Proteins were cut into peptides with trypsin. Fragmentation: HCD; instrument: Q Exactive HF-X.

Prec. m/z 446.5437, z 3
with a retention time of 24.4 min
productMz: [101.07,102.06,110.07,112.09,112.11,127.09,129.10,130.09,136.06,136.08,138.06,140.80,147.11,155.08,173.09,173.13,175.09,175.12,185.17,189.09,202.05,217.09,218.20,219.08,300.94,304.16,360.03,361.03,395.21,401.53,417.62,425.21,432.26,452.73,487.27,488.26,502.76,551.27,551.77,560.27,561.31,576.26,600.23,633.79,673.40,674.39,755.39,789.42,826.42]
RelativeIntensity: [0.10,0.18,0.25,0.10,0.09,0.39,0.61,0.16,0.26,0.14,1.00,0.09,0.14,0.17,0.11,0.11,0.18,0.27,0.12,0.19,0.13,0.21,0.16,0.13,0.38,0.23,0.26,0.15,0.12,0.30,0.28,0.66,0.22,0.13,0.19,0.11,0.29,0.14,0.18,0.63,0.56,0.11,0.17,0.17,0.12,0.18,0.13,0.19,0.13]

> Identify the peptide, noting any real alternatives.
AM(ox)DTNDIEKER
How sure: very high

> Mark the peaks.
425.21 [p-CH4SO+++], 560.27 [y9++], 561.31 [y4], 502.76 [y8++], 175.12 [y1], 304.16 [y2], 432.26 [y3], 789.42 [y6], 551.77 [y9-H2O++ isotope], 102.06 [E immonium], 674.39 [y5], 633.79 [y10++], 155.08 [b2-CH4SO], 600.23 [b6-CH4SO], 551.27 [y9-H2O++], 219.08 [b2], 395.21 [y6++], 112.09 [R-NH3 immonium]

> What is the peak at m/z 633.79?
The signal at m/z 633.79 is annotated y10++: the last 10 residues (MDTNDIEKER), charge 2+.

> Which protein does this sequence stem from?
Large ribosomal subunit assembly factor BipA (typA, A0AB35FWT7, Leuconostoc gelidum), residues 44 to 54 (shared; other genes: 1).

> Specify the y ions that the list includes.
y1, y2, y3, y4, y5, y6, y8, y9 and y10.